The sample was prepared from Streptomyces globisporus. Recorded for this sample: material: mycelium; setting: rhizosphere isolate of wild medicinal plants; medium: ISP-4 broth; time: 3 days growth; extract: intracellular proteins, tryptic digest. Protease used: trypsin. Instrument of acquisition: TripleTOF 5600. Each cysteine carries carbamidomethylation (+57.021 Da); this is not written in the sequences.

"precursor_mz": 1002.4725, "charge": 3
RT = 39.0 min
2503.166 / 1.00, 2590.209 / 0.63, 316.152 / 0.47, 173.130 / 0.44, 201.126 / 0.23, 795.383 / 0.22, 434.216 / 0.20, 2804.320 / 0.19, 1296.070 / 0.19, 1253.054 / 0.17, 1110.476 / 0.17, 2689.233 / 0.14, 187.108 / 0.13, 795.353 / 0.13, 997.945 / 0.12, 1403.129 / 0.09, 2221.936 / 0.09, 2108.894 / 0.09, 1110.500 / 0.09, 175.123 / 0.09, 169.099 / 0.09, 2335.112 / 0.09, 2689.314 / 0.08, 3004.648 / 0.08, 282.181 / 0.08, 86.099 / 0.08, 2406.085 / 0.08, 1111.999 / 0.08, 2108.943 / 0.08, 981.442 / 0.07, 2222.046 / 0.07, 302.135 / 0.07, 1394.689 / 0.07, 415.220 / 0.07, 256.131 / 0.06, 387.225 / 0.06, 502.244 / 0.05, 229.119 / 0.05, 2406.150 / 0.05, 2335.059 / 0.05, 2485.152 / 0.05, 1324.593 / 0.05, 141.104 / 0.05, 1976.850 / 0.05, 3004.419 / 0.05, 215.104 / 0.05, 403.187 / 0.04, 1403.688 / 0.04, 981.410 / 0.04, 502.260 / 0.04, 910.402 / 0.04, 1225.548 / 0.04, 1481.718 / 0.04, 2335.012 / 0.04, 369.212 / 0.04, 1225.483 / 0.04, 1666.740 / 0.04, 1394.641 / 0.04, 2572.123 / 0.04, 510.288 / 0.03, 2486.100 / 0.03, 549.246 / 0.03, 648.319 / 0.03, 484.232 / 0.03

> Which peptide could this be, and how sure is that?
SLDVSPALLDQAERGEVDEADFVDCVR
How sure: 0.99

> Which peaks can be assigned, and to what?
434.216: y_3 +CVR; 549.246: y_4 +D; 648.319: y_5 +V; 795.383: y_6 +F; 910.402: y_7 +D; 981.442: y_8 +A; 1110.500: y_9 +E; 1324.593: y_11 +VD; 1666.740: y_14 +RGE; 997.945: y_17^2+ +QAE; 1111.999: y_19^2+ +LD; 1403.129: y_25^2+; 201.126: b_2 +SL; 316.152: b_3 +D; 415.220: b_4 +V; 502.244: b_5 +S; 1976.850: y_17-18; 1394.641: y_25-17^2+; 484.232: b_5-18; 173.130: a_2; 387.225: a_4; 256.131: internal SPA; 282.181: internal PAL; 302.135: internal DVS; 369.212: internal SPAL; 510.288: internal PALLD; 86.099: L/I immonium

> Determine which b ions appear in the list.
b2, b3, b4 and b5.

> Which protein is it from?
Uncharacterized protein (SGL43_00442, A0ABM9GPZ2), residues 2 to 28.

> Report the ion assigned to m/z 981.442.
What appears at m/z 981.442 is y_8, namely the last 8 residues (ADFVDCVR), charge 1+.

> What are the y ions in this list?
y3, y4, y5, y6, y7, y8, y9, y11, y14, y17, y19 and y25.